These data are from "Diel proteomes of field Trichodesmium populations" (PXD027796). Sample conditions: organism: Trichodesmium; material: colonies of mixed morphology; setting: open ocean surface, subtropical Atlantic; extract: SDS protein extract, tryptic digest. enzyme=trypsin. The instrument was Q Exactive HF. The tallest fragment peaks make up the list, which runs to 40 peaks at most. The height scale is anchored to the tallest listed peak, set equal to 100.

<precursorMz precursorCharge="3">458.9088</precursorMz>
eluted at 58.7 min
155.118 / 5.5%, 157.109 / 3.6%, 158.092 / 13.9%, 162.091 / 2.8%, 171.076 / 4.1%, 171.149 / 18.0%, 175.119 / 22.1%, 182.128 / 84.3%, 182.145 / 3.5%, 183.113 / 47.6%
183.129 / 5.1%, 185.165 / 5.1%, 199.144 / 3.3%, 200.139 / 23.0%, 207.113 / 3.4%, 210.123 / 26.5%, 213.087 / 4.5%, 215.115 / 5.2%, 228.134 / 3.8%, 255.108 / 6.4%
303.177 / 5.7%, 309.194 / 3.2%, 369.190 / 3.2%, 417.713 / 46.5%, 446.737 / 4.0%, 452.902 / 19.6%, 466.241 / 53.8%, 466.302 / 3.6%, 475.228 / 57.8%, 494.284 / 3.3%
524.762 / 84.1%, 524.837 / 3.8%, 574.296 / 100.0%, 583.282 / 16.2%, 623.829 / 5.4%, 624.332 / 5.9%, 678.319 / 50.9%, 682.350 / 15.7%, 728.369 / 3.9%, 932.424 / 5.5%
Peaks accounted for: 175.119 is y1 +R, 303.177 is y3 +AG, 466.241 is y4 +Y, 678.319 is y6 +PD, 417.713 is y7 2+ +R, 475.228 is y8 2+ +D, 524.762 is y9 2+ +V, 574.296 is y10 2+ +V, 623.829 is y11 2+ +V, 228.134 is b2 +QV, 157.109 is y1-H2O, 158.092 is y1-NH3, 215.115 is y2-NH3, 932.424 is y8-NH3, 210.123 is b2-H2O, 309.194 is b3-H2O, 200.139 is a2, 452.902 is precursor-H2O 3+, 171.149 is int. VV-CO, 199.144 is int. VV, 213.087 is int. PD, 369.190 is int. DRP, 624.332 is y11 2+ iso1
Ranked matches:
1. QVVVDRPDYAGR	99%
PTMs: none
Elemental formula: C59H95N19O19
Monoisotopic mass: 1373.7052 Da
Explained intensity: 72%
Cleavages seen: 9 of 11
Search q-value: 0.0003
Stretches of unproven order: P7-D8, A10-G11